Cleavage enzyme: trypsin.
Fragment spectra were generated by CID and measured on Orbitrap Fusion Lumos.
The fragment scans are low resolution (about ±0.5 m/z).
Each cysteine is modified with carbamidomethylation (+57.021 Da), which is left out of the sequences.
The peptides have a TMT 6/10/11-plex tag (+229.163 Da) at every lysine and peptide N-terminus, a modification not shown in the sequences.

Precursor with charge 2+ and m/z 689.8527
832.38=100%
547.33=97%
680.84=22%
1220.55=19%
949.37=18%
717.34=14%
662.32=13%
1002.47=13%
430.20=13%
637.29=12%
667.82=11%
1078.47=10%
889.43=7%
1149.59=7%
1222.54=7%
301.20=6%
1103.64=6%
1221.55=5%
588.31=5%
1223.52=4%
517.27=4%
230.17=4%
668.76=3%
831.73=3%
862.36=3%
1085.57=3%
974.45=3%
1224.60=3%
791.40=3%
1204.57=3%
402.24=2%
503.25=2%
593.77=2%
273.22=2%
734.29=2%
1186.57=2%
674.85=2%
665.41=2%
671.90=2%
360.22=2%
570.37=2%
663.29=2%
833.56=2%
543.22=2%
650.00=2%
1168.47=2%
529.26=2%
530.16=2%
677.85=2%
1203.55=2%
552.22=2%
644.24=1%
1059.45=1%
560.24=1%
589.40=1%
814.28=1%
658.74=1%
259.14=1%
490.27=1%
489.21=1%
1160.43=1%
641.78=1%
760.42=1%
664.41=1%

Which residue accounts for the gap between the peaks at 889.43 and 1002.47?
Between the peaks lies a gap of 113.04, matching leucine or isoleucine (L/I), for which the residue mass is 113.08.

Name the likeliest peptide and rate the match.
AESAEDGLTTR, 0.99

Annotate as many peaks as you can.
490.27,y4
547.33,y5 +G
662.32,y6 +D
791.40,y7 +E
862.36,y8 +A
949.37,y9 +S
1078.47,y10 +E
301.20,b1 +A
430.20,b2 +E
517.27,b3 +S
588.31,b4 +A
717.34,b5 +E
832.38,b6 +D
889.43,b7 +G
1002.47,b8 +L
1103.64,b9 +T
1204.57,b10 +T
1085.57,b9-H2O
273.22,a1
402.24,a2
974.45,a8
680.84,prec-H2O++
589.40,b4 iso1
663.29,y6 iso1
833.56,b6 iso1